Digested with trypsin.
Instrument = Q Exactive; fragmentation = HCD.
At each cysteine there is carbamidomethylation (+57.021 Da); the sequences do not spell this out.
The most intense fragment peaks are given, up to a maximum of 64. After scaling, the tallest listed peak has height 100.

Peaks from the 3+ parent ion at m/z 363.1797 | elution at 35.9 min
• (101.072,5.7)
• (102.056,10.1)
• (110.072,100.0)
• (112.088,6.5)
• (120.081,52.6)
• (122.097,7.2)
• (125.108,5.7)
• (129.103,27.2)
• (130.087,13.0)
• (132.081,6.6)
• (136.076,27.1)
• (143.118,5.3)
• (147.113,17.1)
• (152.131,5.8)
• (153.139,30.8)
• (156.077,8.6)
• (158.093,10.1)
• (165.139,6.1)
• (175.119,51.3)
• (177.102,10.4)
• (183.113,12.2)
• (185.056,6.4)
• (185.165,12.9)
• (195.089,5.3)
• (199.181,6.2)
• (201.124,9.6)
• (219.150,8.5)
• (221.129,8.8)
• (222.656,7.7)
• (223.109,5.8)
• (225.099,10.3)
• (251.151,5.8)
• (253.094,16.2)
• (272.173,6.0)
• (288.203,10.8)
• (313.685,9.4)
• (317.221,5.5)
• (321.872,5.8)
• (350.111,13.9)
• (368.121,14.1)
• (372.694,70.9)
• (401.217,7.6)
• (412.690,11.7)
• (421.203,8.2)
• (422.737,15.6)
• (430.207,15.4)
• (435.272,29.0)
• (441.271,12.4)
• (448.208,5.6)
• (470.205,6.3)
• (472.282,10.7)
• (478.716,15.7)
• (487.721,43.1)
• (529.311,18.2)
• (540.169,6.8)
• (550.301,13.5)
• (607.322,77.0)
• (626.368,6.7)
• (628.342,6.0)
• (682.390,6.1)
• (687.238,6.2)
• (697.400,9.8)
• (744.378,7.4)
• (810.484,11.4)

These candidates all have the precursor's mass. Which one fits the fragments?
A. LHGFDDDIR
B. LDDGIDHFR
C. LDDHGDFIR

Best fit: C
Compare the matched b and y ions: 4 for A, 5 for B and 9 for C.

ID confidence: 99%
Peak labels: 110.072 = immonium H; 112.088 = immonium R-17; 120.081 = immonium F; 158.093 = y1-17; 175.119 = y1; 195.089 = internal HG; 201.124 = a2; 225.099 = internal DH-28; 253.094 = internal DH; 288.203 = y2; 368.121 = internal DDH; 372.694 = y6^2; 421.203 = y7-18^2; 430.207 = y7^2; 435.272 = y3; 478.716 = y8-18^2; 487.721 = y8^2; 550.301 = y4; 607.322 = y5; 744.378 = y6